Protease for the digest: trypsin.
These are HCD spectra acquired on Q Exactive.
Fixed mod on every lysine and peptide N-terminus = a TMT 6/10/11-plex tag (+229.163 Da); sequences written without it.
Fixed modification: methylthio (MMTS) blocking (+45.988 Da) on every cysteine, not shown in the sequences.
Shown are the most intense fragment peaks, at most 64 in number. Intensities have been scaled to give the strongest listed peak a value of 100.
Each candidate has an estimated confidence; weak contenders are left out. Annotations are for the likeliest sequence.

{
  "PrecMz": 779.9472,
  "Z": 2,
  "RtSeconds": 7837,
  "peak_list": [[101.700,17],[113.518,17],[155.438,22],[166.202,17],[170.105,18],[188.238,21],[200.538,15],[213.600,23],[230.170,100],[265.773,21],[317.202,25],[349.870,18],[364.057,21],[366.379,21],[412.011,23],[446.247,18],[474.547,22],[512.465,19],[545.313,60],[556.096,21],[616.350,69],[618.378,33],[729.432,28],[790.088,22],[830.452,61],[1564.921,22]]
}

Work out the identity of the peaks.
ion	m/z
y3 +NQK	618.378
y5 +PD	830.452
b1 +S	317.202
b3 +ID	545.313
b4 +A	616.350
b5 +I	729.432
tag ion	230.170

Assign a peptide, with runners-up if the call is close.
SIDAIPDNQK (near certain)

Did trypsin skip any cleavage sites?
No.

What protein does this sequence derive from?
F-actin-capping protein subunit beta (CAPZB, A0A5F9CJZ7), residues 244 to 253.